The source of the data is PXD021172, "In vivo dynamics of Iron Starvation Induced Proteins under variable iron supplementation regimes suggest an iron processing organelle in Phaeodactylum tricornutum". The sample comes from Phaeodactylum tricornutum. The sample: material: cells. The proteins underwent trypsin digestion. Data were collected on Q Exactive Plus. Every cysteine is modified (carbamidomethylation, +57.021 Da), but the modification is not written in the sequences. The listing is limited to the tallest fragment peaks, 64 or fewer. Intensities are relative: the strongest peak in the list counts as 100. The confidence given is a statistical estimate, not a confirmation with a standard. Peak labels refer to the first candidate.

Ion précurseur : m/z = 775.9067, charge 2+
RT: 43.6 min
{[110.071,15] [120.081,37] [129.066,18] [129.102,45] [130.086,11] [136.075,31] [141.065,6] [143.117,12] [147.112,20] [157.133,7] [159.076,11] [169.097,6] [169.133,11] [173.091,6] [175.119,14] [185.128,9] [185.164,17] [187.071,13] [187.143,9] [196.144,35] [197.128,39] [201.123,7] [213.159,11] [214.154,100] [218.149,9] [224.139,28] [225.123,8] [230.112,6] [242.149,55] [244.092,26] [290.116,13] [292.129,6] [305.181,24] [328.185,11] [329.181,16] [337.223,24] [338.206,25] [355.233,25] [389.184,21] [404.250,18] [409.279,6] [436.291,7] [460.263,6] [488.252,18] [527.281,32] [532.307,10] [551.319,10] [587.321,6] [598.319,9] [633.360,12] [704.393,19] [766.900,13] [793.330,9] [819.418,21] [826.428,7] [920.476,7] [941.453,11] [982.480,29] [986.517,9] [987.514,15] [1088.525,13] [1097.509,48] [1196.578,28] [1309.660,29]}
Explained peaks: 214.154 is a(2); 242.149 is b(2); 1097.509 is y(10); 129.102 is y(1)-H2O; 136.075 is imm Y; 982.480 is y(9); 1309.660 is y(12); 1196.578 is y(11); 224.139 is b(2)-H2O; 338.206 is b(3)-NH3; 355.233 is b(3); 337.223 is b(3)-H2O; 305.181 is y(3); 819.418 is y(8); 147.112 is y(1); 704.393 is y(7); 404.250 is y(4); 185.164 is int(LV-CO); 329.181 is int(TQV); 187.071 is int(DA); 766.900 is prec-H2O++; 633.360 is y(6); 328.185 is int(LVD); 213.159 is int(LV); 159.076 is int(SA); 130.086 is y(1)-NH3; 532.307 is y(5); 551.319 is b(5)-H2O; 218.149 is y(2); 225.123 is b(2)-NH3; 201.123 is y(2)-NH3; 436.291 is b(4)-H2O; 230.112 is int(TQ); 141.065 is int(SA-H2O); 173.091 is int(AT)
Best hit: QILVDYDATQVSAK
Estimated confidence: confident, 99%
Modified residues: none
Theoretical neutral mass: 1549.7988 Da
Precursor mass error: +0.0 ppm
Cleavages seen: 12 of 13
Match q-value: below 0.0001
Neutral mass: 1549.799 Da
Order not fixed by the main ion series: Q1-I2